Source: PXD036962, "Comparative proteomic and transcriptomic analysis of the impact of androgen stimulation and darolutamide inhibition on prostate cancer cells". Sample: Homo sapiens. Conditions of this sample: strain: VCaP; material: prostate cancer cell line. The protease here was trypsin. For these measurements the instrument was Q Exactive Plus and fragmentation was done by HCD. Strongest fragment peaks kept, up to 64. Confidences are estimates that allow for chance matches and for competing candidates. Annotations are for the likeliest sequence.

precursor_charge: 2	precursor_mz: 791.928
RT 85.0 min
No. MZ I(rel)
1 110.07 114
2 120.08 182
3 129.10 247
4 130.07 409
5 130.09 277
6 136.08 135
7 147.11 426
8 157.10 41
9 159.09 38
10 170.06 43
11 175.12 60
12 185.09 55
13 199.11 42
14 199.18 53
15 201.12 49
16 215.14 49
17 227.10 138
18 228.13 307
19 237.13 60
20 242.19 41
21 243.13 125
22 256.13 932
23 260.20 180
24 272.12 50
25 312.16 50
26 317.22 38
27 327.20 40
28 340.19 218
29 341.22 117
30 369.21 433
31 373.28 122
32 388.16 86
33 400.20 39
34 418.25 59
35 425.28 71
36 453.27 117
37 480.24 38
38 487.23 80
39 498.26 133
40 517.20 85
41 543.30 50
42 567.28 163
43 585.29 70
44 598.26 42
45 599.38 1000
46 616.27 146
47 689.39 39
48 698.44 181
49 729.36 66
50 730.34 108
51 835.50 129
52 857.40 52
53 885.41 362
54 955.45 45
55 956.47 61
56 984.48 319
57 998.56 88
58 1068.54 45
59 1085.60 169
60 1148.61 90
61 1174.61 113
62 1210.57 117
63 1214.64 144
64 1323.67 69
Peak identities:
599.38  y5
256.13  b2
369.21  b3
147.11  y1
885.41  b7
984.48  b8
228.13  a2
130.09  y1-NH3
129.10  y1-H2O
340.19  internal-PEL
698.44  y6
260.20  y2
1085.60  y9
567.28  b5-H2O
1214.64  y10
227.10  internal-PE
136.08  imm(Y)
498.26  b4
835.50  y7
243.13  internal-LE
373.28  y3
453.27  internal-PELI
341.22  a3
1210.57  b10
110.07  imm(H)
730.34  b6-H2O
998.56  y8
388.16  internal-SYH
517.20  internal-ESYH
487.23  internal-SYHV
585.29  b5
1323.67  b11
237.13  internal-HV
418.25  y7++
543.30  y9++
215.14  internal-LE-CO
199.11  internal-PE-CO
242.19  y2-H2O
400.20  internal-YHV
480.24  b4-H2O
Interpretation: [Formyl]-NLLESYHVPELIK
Confidence: 90%
PTMs: formylation on the N-terminus
Chemical formula: C73H115N17O22
Monoisotopic mass: 1581.8403 Da
Explained intensity: 80%
Backbone bonds with an ion: 10 of 12
Source protein: Leucine-rich PPR motif-containing protein, mitochondrial (LRPPRC, P42704)
Location: 628-640
Order not fixed by the main ion series: N1-L2, P9-E10